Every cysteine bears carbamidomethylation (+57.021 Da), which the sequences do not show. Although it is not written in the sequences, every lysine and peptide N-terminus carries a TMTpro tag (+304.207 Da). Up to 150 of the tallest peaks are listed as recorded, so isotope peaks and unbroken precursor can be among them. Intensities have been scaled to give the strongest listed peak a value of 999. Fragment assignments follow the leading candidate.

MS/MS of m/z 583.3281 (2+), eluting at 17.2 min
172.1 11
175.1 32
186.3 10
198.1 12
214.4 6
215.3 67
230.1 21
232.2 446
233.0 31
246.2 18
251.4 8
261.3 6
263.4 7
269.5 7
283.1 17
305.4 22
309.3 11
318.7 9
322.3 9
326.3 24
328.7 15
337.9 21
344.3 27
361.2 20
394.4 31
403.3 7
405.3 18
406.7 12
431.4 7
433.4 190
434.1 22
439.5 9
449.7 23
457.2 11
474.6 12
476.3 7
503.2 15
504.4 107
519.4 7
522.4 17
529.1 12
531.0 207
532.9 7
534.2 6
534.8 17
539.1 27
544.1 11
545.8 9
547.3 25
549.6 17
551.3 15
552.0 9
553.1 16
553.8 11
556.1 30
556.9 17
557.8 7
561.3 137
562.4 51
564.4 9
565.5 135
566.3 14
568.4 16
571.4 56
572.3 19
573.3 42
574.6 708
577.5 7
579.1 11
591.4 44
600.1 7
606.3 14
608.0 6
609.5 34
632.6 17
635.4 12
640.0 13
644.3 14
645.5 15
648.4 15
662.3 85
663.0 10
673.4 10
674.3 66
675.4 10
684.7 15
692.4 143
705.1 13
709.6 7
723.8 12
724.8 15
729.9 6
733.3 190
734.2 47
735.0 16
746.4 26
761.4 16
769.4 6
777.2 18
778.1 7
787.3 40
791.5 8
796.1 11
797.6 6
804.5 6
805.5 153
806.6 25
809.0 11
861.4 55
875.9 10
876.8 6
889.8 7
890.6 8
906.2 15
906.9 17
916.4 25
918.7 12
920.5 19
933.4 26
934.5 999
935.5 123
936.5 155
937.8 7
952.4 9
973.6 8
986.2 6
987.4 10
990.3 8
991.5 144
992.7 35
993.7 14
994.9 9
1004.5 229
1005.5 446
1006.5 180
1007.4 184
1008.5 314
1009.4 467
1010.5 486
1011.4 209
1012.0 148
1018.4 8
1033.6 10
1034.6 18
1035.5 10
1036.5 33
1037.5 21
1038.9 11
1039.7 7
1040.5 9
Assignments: 175.1 = y1 +R | 232.2 = y2 +G | 361.2 = y3 +E | 662.3 = y6 +STL | 733.3 = y7 +A | 433.4 = b1 +Q | 504.4 = b2 +A | 591.4 = b3 +S | 692.4 = b4 +T | 805.5 = b5 +L | 934.5 = b6 +E | 991.5 = b7 +G | 573.3 = b3-18 | 574.6 = precursor-18(2+) | 734.2 = y7 isotope | 806.6 = b5 isotope | 935.5 = b6 isotope | 992.7 = b7 isotope
Likeliest peptide: QASTLEGR
Probability: 0.99
Mods: only the fixed ones
Molecular formula: C42[13C]7H85N13[15N]2O17
Calculated monoisotopic mass: 1164.6423 Da
Intensity explained: 41%
Bonds covered: 7 of 7
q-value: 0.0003
Protein's organism: Homo sapiens
Precursor neutral mass: 1164.642 Da

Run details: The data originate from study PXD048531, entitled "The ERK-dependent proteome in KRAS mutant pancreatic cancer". The specimen is from Homo sapiens. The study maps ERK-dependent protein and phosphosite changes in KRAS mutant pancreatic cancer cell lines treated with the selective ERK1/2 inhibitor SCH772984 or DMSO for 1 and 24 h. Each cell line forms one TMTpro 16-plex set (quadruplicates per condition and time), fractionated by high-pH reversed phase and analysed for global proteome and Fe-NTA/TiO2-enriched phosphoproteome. Sample conditions: material: cultured cells; health: pancreatic ductal adenocarcinoma (KRAS mutant); extract: total peptides (global proteome); multiplexed conditions: SCH772984 1 uM vs vehicle (DMSO), 1 h and 24 h; fraction: 8. Proteolysis was carried out with trypsin. Fragmentation: CID; instrument: Orbitrap Fusion Lumos. Expect fragment mass errors of up to 0.5 m/z.